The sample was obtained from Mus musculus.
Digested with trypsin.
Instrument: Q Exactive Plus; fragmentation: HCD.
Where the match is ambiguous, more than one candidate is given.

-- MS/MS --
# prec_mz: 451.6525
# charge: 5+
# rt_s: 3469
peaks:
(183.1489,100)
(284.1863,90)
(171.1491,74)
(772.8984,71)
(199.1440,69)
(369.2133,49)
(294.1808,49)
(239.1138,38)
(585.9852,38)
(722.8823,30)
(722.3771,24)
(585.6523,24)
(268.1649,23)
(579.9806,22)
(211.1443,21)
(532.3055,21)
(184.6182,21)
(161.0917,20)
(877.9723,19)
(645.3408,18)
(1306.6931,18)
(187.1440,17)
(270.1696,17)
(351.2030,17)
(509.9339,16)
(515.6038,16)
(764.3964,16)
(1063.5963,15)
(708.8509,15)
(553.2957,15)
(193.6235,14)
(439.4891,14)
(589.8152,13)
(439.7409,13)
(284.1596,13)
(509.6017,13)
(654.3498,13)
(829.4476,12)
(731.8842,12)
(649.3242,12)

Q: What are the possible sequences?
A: {"VVSTLPITHQDWLRGKEFK": "confident, 99%"}

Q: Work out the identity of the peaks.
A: 294.1808 = y(2), 1063.5963 = y(8), 532.3055 = y(8)++, 589.8152 = y(9)++, 1306.6931 = y(10), 722.3771 = y(11)++, 772.8984 = y(12)++, 515.6038 = y(12)+++, 829.4476 = y(13)++, 553.2957 = y(13)+++, 877.9723 = y(14)++, 585.6523 = y(14)+++, 199.1440 = b(2), 654.3498 = b(17)+++, 645.3408 = y(10)-NH3++, 764.3964 = y(12)-NH3++, 268.1649 = b(3)-H2O, 369.2133 = b(4)-H2O, 171.1491 = a(2), 183.1489 = int. LP-CO, 211.1443 = int. LP, 239.1138 = int. TH, 585.9852 = y(14)+++ isotope, 722.8823 = y(11)++ isotope

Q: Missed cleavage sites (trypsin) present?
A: 2 missed: after R14 and K16.

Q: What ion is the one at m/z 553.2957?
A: The ion at m/z 553.2957 is y(13)+++, corresponding to the last 13 residues (ITHQDWLRGKEFK), charge 3+.

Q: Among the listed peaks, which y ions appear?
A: y2, y8, y9, y10, y11, y12, y13 and y14.

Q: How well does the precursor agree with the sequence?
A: With a calculated m/z of 451.6527, the error comes to -0.4 ppm.